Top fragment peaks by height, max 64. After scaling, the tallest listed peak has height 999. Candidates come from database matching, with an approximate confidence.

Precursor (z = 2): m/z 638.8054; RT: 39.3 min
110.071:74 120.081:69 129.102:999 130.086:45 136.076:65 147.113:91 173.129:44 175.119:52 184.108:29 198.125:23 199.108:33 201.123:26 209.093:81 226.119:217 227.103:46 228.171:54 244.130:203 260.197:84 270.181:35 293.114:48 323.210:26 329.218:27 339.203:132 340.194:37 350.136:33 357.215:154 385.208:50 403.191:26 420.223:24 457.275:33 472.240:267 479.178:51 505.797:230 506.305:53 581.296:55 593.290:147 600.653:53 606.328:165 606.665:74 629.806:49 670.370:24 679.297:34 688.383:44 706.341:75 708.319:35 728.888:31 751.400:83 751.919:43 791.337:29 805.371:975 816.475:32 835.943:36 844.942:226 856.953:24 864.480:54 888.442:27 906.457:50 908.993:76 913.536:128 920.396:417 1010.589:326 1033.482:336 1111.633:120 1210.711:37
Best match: DKLDPDMALCR
Estimated confidence: firm, 99%
Mods: none; Chemical formula: C52H89N15O18S2; Matched intensity: 43%; Backbone bonds with an ion: 7 of 10; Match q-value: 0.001; Protein: Procollagen-lysine,2-oxoglutarate 5-dioxygenase 2 (Plod2, Q9R0B9); Organism: Mus musculus; Precursor neutral mass: 1275.596 Da; Order taken from the database: M7-C10
Fragment annotation: [(805.37, "y7"), (920.40, "y8"), (1033.48, "y9"), (472.24, "b4"), (226.12, "b2-H2O"), (244.13, "b2"), (357.22, "b3"), (593.29, "y5"), (339.20, "b3-H2O"), (581.30, "y10^2"), (175.12, "y1"), (629.81, "prec-H2O^2"), (227.10, "b2-NH3"), (708.32, "y6"), (329.22, "a3"), (403.19, "y7^2")]

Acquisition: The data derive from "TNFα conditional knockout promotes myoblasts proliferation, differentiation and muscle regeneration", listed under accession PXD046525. The analysed material came from Mus musculus. Sample conditions: material: primary myoblasts; genotype: floxed control (Tnf flox); time: 2 days differentiation; extract: cytoplasmic protein fraction. Digestion enzyme: trypsin. The fragmentation method was HCD, and the measurements were made on Orbitrap Exploris 480.